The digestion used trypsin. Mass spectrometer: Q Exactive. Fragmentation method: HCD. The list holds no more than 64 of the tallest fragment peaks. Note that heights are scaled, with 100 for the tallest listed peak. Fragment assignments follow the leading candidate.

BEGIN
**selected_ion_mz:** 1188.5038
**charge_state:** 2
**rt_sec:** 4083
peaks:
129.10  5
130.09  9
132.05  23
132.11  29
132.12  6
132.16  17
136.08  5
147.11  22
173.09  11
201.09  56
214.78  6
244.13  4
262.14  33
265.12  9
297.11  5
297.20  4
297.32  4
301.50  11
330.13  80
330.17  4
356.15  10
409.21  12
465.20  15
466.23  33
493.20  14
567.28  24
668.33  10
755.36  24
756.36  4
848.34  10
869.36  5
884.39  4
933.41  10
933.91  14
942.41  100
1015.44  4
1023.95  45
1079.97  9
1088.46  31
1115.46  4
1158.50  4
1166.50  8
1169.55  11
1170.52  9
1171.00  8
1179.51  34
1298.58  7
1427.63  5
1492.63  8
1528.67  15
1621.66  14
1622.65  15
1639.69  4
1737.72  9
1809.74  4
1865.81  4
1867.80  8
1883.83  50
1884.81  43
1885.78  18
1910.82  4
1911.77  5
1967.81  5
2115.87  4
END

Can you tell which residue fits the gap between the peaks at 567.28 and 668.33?
The separation is 101.05, consistent with threonine (T) at residue mass 101.05.

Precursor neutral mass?
2374.993 Da, where the mass equals 2 times (m/z − 1.00728).

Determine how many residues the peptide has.
A total of 20 residues.

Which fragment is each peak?
147.11 y1; 262.14 y2; 409.21 y3; 466.23 y4; 567.28 y5; 668.33 y6; 755.36 y7; 884.39 y8; 1169.55 y10; 1298.58 y11; 1427.63 y12; 1528.67 y13; 1883.83 y16; 942.41 y16²⁺; 1023.95 y17²⁺; 1088.46 y18²⁺; 201.09 b2; 330.13 b3; 493.20 b4; 848.34 b7; 1492.63 b12; 1621.66 b13; 1809.74 b15; 1967.81 b17; 1115.46 b19²⁺; 129.10 y1-H2O; 130.09 y1-NH3; 244.13 y2-H2O; 1639.69 y14-H2O; 1865.81 y16-H2O; 933.41 y16-H2O²⁺; 933.91 y16-NH3²⁺; 1015.44 y17-NH3²⁺; 1079.97 y18-NH3²⁺; 173.09 a2; 465.20 a4; 1179.51 precursor-H2O²⁺; 356.15 int. PEE; 136.08 Imm-Y; 1622.65 b13 13C

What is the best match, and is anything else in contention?
  AEEYPEETEEREESTTGFDK	high

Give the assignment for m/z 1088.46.
The m/z 1088.46 peak is y18²⁺, meaning the last 18 residues (EYPEETEEREESTTGFDK), charge 2+.

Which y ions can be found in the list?
y1, y2, y3, y4, y5, y6, y7, y8, y10, y11, y12, y13, y16, y17 and y18.

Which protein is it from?
Thyroid hormone receptor associated protein 3 (THRAP3, F1NY54, Gallus gallus), residues 803 to 822.

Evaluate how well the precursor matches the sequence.
We calculate m/z 1188.5035, so the error is +0.2 ppm.